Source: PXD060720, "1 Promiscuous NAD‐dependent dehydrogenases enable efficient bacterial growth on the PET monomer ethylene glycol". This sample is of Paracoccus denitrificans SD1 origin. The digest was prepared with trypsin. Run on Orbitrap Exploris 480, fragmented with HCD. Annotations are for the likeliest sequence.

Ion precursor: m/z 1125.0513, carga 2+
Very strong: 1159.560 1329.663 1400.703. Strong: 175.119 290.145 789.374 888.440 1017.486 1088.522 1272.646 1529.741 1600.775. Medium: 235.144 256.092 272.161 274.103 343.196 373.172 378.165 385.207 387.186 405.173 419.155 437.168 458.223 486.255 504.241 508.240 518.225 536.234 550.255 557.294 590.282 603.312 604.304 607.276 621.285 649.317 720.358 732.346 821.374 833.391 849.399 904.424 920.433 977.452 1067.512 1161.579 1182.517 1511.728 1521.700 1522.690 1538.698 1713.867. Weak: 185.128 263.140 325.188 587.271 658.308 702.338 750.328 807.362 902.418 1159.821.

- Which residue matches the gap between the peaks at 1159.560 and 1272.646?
  Observed difference: 113.086. Matching residue: leucine or isoleucine (L/I). Residue mass: 113.084.

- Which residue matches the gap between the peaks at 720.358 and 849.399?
  The distance between the peaks is 129.041, which fits the residue mass of glutamate (E), 129.043.

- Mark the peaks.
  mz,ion
175.12,y1
290.15,y2
405.17,y3
504.24,y4
603.31,y5
732.35,y6
789.37,y7
888.44,y8
1017.49,y9
1088.52,y10
1159.56,y11
1272.65,y12
1329.66,y13
1400.70,y14
1529.74,y15
1600.78,y16
1713.87,y17
263.14,b2
378.17,b3
536.23,b5
649.32,b6
720.36,b7
849.40,b8
920.43,b9
977.45,b10
1161.58,b12
1511.73,y15-H2O
518.23,b5-H2O
702.34,b7-H2O
902.42,b9-H2O
235.14,a2
508.24,a5
185.13,int AL
256.09,int DSA-H2O
272.16,int SAL
274.10,int DSA
343.20,int SALA
385.21,int ALAE
387.19,int DSAL
437.17,int YDSA

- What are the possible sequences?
  VYDSALAEAGLAAEVGEVVDDR 0.99

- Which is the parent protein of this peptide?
  AMP-dependent synthetase and ligase (Pden_2005, A1B3K3), residues 574 to 595.

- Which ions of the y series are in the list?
  y1, y2, y3, y4, y5, y6, y7, y8, y9, y10, y11, y12, y13, y14, y15, y16 and y17.